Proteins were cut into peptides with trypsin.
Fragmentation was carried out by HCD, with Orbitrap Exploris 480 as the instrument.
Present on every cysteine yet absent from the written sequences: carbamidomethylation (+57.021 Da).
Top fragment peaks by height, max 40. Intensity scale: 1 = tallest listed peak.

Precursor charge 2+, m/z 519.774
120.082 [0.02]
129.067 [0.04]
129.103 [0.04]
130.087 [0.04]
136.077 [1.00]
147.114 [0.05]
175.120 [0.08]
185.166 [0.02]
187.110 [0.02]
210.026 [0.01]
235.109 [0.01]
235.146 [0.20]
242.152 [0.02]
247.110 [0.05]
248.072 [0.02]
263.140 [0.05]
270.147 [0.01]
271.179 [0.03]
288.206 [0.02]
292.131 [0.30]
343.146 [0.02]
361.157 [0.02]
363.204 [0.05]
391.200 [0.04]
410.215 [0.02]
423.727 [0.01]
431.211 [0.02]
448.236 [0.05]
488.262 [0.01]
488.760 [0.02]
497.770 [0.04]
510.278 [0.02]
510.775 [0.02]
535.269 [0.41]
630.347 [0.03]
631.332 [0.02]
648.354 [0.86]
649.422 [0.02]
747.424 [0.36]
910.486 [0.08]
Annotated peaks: 175.12: y1, 288.21: y2, 448.24: y3, 535.27: y4, 648.35: y5, 747.42: y6, 910.49: y7, 129.07: b2, 292.13: b3, 391.20: b4, 271.18: y2-NH3, 431.21: y3-NH3, 630.35: y5-H2O, 631.33: y5-NH3, 363.20: a4, 510.78: precursor-H2O 2+, 235.11: int. AY, 235.15: int. YV-CO, 248.07: int. SC, 263.14: int. YV, 343.15: int. ISC-H2O, 361.16: int. ISC, 136.08: immonium Y
Suggested sequence: GAYVISCIR
Confidence in the match: 99%
Theoretical neutral mass: 1037.5328 Da | Matched intensity: 90% | Precursor neutral mass: 1037.533 Da